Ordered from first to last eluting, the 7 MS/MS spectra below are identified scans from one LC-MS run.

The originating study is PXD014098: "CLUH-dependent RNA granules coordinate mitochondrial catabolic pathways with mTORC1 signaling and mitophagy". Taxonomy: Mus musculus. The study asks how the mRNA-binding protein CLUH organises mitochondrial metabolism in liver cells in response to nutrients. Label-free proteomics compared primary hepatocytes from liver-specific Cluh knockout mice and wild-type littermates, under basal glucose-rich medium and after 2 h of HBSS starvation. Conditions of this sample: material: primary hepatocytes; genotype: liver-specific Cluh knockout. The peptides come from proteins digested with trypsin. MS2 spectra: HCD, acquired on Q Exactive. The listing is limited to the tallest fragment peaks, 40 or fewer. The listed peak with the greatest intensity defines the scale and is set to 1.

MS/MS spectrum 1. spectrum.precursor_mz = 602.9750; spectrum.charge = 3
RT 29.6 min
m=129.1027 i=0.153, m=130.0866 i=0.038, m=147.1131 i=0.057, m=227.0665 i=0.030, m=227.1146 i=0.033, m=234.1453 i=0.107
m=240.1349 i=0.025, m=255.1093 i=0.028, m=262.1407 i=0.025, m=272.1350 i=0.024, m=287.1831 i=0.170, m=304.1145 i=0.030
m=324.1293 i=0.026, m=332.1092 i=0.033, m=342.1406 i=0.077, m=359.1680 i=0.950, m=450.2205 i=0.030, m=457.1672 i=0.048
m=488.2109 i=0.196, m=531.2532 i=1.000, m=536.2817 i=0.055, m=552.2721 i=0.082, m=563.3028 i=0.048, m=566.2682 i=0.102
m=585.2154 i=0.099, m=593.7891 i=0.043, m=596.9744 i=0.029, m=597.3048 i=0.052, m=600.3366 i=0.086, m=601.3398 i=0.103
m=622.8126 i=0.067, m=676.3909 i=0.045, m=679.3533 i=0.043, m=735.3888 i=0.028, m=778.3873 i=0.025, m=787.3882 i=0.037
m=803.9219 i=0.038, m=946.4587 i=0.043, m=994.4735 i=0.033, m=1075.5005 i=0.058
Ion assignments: 147.1131 = y1 +K, 234.1453 = y2 +S, 450.2205 = y4 +SE, 563.3028 = y5 +I, 676.3909 = y6 +L, 536.2817 = y10(2+), 735.3888 = y13(2+) +LRE, 803.9219 = y14(2+) +H, 994.4735 = b9, 566.2682 = b10(2+) +H, 622.8126 = b11(2+) +L, 679.3533 = b12(2+) +I, 787.3882 = b14(2+) +SE, 129.1027 = y1-H2O, 130.0866 = y1-NH3, 778.3873 = b14-H2O(2+), 596.9744 = precursor-H2O(3+), 597.3048 = precursor-NH3(3+)
Candidate peptides:
1) AEHLRESNGHLISESK, almost certain

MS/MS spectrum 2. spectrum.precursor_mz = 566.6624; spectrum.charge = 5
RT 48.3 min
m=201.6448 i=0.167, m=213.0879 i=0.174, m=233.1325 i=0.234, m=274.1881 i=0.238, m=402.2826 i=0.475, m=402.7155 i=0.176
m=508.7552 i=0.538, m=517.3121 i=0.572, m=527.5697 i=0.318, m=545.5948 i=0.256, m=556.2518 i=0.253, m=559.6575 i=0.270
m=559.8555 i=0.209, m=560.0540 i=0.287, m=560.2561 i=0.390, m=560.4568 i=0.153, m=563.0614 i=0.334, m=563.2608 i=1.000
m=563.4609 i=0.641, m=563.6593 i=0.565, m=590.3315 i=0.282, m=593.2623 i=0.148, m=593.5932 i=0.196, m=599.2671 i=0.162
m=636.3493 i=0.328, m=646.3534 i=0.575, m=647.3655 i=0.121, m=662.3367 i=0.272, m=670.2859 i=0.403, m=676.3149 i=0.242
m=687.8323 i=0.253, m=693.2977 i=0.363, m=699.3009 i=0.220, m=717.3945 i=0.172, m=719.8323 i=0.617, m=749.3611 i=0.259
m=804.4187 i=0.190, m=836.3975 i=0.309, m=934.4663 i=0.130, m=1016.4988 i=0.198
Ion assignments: 402.2826 = y3 +VRK, 201.6448 = y3(2+), 517.3121 = y4 +D, 646.3534 = y5 +E, 717.3945 = y6 +A, 804.4187 = y7 +S, 402.7155 = y7(2+), 1016.4988 = y9 +PD, 508.7552 = y9(2+), 563.0614 = precursor-H2O(5+), 563.2608 = precursor-NH3(5+), 563.4609 = precursor-NH3(5+) iso1, 563.6593 = precursor-NH3(5+) iso2
Candidate peptides:
1) QDGQFRVMHTQC(+57.02)HSTPDSAEDVRK, highly likely

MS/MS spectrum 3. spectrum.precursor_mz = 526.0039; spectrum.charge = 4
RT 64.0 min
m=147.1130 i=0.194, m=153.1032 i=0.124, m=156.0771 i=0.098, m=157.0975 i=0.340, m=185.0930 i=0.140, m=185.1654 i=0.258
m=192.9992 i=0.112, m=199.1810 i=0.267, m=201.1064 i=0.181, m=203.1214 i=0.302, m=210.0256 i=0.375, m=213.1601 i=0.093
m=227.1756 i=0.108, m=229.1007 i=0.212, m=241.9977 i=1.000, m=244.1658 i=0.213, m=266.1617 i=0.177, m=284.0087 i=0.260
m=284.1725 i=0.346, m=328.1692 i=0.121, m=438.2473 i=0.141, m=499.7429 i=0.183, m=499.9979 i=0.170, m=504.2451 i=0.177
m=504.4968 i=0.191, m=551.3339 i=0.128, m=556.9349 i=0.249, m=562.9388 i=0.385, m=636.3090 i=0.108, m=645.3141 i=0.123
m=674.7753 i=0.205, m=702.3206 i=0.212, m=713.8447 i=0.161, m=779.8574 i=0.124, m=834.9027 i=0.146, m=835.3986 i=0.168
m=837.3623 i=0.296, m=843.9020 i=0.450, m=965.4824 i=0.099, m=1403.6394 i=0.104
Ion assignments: 147.1130 = y1 +K, 284.1725 = y2 +H, 645.3141 = y10(2+), 713.8447 = y11(2+) +H, 843.9020 = y13(2+) +PY, 562.9388 = y13(3+), 504.2451 = y16(4+) +PMV, 185.0930 = b2 +SP, 266.1617 = y2-H2O, 636.3090 = y10-H2O(2+), 834.9027 = y13-H2O(2+), 835.3986 = y13-NH3(2+), 157.0975 = a2, 328.1692 = internal-PMV, 504.4968 = y16(4+) iso1
Candidate peptides:
1) SPMVPYHIRQYQDSDHK, highly likely

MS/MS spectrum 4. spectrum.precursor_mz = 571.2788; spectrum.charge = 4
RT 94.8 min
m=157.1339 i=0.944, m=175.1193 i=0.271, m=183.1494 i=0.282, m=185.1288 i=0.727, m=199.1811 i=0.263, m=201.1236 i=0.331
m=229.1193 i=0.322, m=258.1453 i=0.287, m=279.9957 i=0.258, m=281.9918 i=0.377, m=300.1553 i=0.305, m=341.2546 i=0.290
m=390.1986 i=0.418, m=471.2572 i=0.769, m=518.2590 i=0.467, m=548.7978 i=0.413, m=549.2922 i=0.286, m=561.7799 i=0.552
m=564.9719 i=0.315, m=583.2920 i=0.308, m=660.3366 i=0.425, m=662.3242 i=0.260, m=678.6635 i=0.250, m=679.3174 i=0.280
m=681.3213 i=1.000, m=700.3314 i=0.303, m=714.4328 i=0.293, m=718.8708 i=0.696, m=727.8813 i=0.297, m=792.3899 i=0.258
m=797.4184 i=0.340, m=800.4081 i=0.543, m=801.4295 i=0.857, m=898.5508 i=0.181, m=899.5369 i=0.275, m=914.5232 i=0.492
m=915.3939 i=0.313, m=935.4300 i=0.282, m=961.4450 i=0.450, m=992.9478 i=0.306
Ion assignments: 390.1986 = y3 +NEK, 518.2590 = y4 +Q, 681.3213 = y5 +Y, 915.3939 = y7 +SM(+15.99), 935.4300 = y16(2+), 992.9478 = y17(2+) +D, 185.1288 = b2 +IA, 727.8813 = b14(2+), 258.1453 = y2-H2O, 718.8708 = b14-H2O(2+), 792.3899 = b15-H2O(2+), 157.1339 = a2, 300.1553 = internal-AID
Candidate peptides:
1) IAIDAGFRHIDSASM(+15.99)YQNEK, highly likely

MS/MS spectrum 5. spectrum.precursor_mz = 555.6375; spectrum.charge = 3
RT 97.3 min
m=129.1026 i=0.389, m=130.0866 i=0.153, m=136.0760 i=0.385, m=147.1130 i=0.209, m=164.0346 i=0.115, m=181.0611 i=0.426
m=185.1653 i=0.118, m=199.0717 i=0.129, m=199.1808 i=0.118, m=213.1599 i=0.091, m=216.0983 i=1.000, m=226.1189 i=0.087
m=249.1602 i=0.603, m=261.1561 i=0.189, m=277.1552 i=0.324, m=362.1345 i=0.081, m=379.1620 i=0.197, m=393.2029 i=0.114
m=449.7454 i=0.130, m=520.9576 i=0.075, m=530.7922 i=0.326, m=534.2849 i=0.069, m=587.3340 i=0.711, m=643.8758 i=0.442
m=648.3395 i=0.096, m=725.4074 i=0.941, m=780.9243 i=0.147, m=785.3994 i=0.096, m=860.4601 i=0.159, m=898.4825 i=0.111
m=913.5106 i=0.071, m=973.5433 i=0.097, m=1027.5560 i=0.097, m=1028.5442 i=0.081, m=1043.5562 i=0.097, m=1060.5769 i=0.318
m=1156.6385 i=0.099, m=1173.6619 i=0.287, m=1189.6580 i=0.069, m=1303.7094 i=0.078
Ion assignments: 147.1130 = y1 +K, 261.1561 = y2 +N, 860.4601 = y7, 973.5433 = y8 +I, 1060.5769 = y9 +S, 530.7922 = y9(2+), 1173.6619 = y10 +L, 587.3340 = y10(2+), 643.8758 = y11(2+) +I, 725.4074 = y12(2+) +Y, 216.0983 = b2 +SQ, 379.1620 = b3 +Y, 129.1026 = y1-H2O, 130.0866 = y1-NH3, 1043.5562 = y9-NH3, 1156.6385 = y10-NH3, 780.9243 = y13-NH3(2+), 199.0717 = b2-NH3, 362.1345 = b3-NH3, 249.1602 = internal-YI-CO, 277.1552 = internal-YI, 136.0760 = Imm-Y
Candidate peptides:
1) SQYILSISRENLNK, almost certain

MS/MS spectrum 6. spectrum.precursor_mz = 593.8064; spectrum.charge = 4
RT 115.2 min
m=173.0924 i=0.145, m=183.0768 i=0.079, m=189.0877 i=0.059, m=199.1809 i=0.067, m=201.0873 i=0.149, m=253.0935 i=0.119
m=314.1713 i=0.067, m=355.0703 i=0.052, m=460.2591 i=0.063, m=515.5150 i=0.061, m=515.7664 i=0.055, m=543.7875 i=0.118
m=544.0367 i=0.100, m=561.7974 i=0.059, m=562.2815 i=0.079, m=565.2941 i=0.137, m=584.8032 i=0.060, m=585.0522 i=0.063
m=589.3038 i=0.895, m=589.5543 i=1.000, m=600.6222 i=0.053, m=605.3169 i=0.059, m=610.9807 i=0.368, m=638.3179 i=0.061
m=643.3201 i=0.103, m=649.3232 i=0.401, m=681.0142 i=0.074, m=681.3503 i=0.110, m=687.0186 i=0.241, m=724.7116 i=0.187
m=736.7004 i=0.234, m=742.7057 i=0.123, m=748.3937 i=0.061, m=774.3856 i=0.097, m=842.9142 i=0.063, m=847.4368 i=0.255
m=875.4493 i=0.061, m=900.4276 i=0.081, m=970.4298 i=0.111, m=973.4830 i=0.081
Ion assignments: 460.2591 = y12(3+), 847.4368 = y15(2+) +GEE, 565.2941 = y15(3+), 610.9807 = y16(3+) +H, 973.4830 = y17(2+) +D, 649.3232 = y17(3+), 687.0186 = y18(3+) +I, 515.5150 = y18(4+), 724.7116 = y19(3+) +L, 543.7875 = y19(4+), 748.3937 = y20(3+) +A, 201.0873 = b2 +EA, 314.1713 = b3 +L, 742.7057 = b20(3+), 183.0768 = b2-H2O, 173.0924 = a2, 589.3038 = precursor-H2O(4+), 589.5543 = precursor-NH3(4+), 253.0935 = internal-DH, 515.7664 = y18(4+) iso1, 544.0367 = y19(4+) iso1
Candidate peptides:
1) EALIDHGEEFSGRGRIPVFDK, highly likely

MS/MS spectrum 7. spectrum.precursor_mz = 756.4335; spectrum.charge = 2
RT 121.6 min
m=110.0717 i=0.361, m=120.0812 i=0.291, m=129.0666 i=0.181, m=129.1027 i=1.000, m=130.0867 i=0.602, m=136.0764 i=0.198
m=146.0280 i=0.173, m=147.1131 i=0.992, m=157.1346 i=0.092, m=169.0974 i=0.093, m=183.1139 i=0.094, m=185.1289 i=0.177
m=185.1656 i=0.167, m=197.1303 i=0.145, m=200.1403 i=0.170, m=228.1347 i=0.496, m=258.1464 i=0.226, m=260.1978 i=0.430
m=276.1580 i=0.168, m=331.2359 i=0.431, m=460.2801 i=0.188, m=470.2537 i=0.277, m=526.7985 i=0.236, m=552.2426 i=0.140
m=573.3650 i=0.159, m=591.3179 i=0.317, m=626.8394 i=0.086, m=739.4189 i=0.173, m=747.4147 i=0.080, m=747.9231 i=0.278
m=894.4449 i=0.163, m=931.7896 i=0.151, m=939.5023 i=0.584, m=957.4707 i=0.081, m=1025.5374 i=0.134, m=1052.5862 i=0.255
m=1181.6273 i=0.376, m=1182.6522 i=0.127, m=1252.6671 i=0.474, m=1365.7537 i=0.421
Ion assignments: 147.1131 = y1 +K, 260.1978 = y2 +L, 331.2359 = y3 +A, 460.2801 = y4 +E, 573.3650 = y5 +I, 228.1347 = b2 +NI, 739.4189 = b6, 939.5023 = b8 +AE, 470.2537 = b8(2+), 1052.5862 = b9 +I, 526.7985 = b9(2+), 1181.6273 = b10 +E, 591.3179 = b10(2+), 1252.6671 = b11 +A, 626.8394 = b11(2+), 1365.7537 = b12 +L, 129.1027 = y1-H2O, 130.0867 = y1-NH3, 200.1403 = a2, 747.9231 = precursor-NH3(2+), 157.1346 = internal-AL-CO, 185.1289 = internal-AL
Candidate peptides:
1) NINRLQAEIEALK, almost certain